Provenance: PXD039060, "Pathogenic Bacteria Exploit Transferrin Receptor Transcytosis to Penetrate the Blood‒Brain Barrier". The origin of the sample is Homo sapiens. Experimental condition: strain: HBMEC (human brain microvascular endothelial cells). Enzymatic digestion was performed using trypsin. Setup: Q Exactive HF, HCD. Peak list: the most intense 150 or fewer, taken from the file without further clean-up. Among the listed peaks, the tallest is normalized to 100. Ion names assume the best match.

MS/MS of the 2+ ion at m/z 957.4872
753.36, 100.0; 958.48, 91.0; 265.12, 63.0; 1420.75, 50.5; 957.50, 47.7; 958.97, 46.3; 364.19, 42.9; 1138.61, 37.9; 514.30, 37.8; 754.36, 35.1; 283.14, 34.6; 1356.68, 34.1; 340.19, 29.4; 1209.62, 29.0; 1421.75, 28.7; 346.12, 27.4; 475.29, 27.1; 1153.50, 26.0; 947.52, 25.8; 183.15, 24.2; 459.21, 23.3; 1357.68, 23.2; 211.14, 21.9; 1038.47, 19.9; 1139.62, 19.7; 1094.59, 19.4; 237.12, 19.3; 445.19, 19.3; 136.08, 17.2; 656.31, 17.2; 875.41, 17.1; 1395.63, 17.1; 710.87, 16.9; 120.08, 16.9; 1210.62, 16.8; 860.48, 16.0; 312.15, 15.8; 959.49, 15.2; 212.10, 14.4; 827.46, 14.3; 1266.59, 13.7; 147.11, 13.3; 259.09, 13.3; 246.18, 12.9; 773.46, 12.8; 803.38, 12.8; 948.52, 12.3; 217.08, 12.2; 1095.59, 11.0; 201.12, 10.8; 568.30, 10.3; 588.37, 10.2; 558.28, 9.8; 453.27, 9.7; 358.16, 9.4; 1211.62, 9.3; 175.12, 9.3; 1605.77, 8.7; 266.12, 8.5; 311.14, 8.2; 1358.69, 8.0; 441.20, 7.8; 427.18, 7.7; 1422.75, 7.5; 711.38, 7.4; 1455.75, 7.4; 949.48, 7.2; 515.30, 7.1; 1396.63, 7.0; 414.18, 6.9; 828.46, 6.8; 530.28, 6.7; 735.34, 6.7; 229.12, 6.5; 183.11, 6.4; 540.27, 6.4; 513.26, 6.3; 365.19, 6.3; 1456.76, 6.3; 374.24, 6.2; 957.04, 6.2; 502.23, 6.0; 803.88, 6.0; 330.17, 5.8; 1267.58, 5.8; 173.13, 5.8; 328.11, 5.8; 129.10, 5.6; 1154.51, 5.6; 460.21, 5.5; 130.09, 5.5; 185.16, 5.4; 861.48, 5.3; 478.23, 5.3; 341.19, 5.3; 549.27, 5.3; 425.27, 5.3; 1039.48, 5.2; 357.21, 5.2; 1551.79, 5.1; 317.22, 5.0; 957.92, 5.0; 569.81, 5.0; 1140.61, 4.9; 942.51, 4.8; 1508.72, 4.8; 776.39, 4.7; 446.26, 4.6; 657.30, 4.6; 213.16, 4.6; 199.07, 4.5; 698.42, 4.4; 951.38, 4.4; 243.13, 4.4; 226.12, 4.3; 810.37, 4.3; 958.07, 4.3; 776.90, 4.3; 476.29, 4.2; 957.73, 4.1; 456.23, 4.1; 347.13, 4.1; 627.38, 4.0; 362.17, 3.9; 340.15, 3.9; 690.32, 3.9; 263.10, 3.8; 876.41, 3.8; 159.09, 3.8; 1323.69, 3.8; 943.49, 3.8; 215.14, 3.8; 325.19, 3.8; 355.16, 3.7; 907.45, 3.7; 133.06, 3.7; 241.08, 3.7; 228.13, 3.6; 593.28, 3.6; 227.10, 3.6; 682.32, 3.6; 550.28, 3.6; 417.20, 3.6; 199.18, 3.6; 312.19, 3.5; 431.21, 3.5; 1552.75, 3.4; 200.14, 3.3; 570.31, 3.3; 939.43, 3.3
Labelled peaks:
147.11	y1 +K
246.18	y2 +V
374.24	y3 +Q
475.29	y4 +T
588.37	y5 +I
773.46	y7 +GQ
860.48	y8 +S
947.52	y9 +S
1094.59	y10 +F
1209.62	y11 +D
1356.68	y12 +F
1455.75	y13 +V
201.12	b2 +LS
330.17	b3 +E
459.21	b4 +E
558.28	b5 +V
129.10	y1-H2O
130.09	y1-NH3
357.21	y3-NH3
698.42	y6-H2O
183.11	b2-H2O
312.15	b3-H2O
441.20	b4-H2O
540.27	b5-H2O
173.13	a2
431.21	a4
530.28	a5
328.11	int. SEE-H2O
340.15	int. EEV-H2O
346.12	int. SEE
358.16	int. EEV
362.17	int. VFD
445.19	int. SEEV
120.08	immonium F
347.13	int. SEE iso1
460.21	b4 iso1
476.29	y4 iso1
861.48	y8 iso1
948.52	y9 iso1
1095.59	y10 iso1
1210.62	y11 iso1
1211.62	y11 iso2
1357.68	y12 iso1
1358.69	y12 iso2
1456.76	y13 iso1
First choice: LSEEVFDFSSGQITQVK
Probability: 90%
PTMs: none
Calculated monoisotopic mass: 1912.9418 Da
Share of listed intensity explained: 28%
Bond coverage: 14 of 16
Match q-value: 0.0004
Precursor neutral mass: 1912.960 Da
Peptide ends: one end was not made by the enzyme